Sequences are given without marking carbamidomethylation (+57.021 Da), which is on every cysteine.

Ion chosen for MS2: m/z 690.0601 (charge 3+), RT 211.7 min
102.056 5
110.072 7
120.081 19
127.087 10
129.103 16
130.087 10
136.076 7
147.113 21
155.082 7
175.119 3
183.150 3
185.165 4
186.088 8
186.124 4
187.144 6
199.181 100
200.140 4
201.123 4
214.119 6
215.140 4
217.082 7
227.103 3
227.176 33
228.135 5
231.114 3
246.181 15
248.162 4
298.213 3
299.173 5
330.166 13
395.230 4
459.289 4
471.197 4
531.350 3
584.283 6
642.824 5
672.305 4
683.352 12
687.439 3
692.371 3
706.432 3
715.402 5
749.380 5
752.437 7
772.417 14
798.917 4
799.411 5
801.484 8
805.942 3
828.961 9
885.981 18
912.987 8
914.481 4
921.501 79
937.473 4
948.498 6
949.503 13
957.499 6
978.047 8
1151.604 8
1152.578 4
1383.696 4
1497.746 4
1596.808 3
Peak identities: y1 (147.113) | y2 (246.181) | y4 (459.289) | y12^2 (715.402) | y13^2 (772.417) | y14^2 (828.961) | y15^2 (885.981) | y16^2 (921.501) | y17^2 (978.047) | b2 (227.176) | b3 (298.213) | y1-18 (129.103) | y1-17 (130.087) | y16-17^2 (912.987) | b4-17 (395.230) | a2 (199.181) | int AN (186.088) | int NV-28 (186.124) | int NL-28 (200.140) | int NV (214.119) | int NL (228.135) | int IAN (299.173) | imm E (102.056)
Call: LIANLNMLLRDENVNVVK (firm)
PTMs: none | Share of listed intensity explained: 62% | Bonds covered: 9 of 17 | Organism: Homo sapiens | Order taken from the database: M7-V14, N15-V16

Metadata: Organism(s): Homo sapiens. Digest: trypsin. Ion dissociation was performed by HCD.